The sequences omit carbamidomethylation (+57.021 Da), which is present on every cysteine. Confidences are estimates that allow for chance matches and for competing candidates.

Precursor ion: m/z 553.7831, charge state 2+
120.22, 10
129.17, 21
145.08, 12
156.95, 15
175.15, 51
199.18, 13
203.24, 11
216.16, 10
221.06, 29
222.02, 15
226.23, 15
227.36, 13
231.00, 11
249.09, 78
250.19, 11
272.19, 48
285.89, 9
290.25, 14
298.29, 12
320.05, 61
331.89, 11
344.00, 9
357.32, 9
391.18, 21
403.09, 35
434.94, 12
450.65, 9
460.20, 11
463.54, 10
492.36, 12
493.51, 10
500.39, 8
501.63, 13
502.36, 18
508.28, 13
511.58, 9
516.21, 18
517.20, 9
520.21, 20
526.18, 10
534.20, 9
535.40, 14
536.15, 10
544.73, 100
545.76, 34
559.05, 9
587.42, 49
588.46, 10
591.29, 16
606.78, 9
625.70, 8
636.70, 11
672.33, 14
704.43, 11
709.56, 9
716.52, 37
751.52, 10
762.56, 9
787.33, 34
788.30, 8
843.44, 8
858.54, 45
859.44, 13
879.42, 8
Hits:
  [Gln->pyro-Glu]-QHAAEALLDR, probability 99%
Mods: cyclisation to pyroglutamate on the N-terminus | Elemental formula: C47H75N15O16 | Share of listed intensity explained: 55% | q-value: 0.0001 | Neutral mass: 1105.552 Da | Residues the ladder does not order: Q1-H2
Identified fragments:
175.15 → y1
221.06 → a2
231.00 → b2-H2O
249.09 → b2
290.25 → y2
320.05 → b3
391.18 → b4
403.09 → y3
516.21 → y4
520.21 → b5
544.73 → p-H2O^2+
587.42 → y5
588.46 → y5 M+1
591.29 → b6
704.43 → b7
716.52 → y6
787.33 → y7
788.30 → y7 M+1
858.54 → y8
859.44 → y8 M+1

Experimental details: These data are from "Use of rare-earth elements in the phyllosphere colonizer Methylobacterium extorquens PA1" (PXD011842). Sample source (organism): Methylorubrum extorquens PA1. The sample: strain: PA1; material: bacterial cells; setting: in planta (Arabidopsis thaliana phyllosphere). The proteins underwent trypsin digestion. The instrument in this experiment was Orbitrap Fusion; ions were fragmented by HCD. Fragment masses are of low resolution, good to about 0.5 m/z.